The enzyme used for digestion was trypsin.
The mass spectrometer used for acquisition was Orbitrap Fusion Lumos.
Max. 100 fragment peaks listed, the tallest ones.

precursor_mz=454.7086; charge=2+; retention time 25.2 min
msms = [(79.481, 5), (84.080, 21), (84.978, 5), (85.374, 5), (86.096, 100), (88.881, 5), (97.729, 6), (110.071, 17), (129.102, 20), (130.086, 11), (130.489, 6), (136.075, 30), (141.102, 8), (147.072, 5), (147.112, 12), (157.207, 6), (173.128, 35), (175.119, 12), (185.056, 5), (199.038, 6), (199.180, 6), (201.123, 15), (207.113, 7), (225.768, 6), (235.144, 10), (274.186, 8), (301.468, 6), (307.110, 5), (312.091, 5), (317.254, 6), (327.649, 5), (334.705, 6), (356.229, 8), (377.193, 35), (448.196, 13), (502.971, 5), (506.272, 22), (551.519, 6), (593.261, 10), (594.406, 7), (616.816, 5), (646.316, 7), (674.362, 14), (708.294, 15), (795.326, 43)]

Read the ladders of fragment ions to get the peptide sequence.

Precursor m/z = 454.7086, charge = 2+, neutral mass = 907.403 Da.

Start at 19.018 (water plus a proton) and follow the y series from the C-terminus:
y1 175.119: +156.101 = R
y? 377.193: +202.074 = possibly A + M, or D + S
y? 593.261: +216.068 = possibly D + T, or E + S
y? 708.294: +115.033 = D
y? 795.326: +87.032 = S
Interval from the last y ion to the full peptide (MH+): 113.08 = L/I

Putting the steps together: LSD{216.068}{202.074}R. This is not a full sequence. Mass does not tell L from I, so L stands for either.

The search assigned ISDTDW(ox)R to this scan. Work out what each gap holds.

216.068 = TD (calculated 216.075)
202.074 = W(ox) (calculated 202.074)
Its calculated mass is 907.404 Da, and the precursor gives 907.403.

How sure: good
Fragment matches:
* 86.10 = Imm-L/I
* 173.13 = a2
* 175.12 = y1
* 201.12 = b2
* 377.19 = y2
* 593.26 = y4
* 708.29 = y5
* 795.33 = y6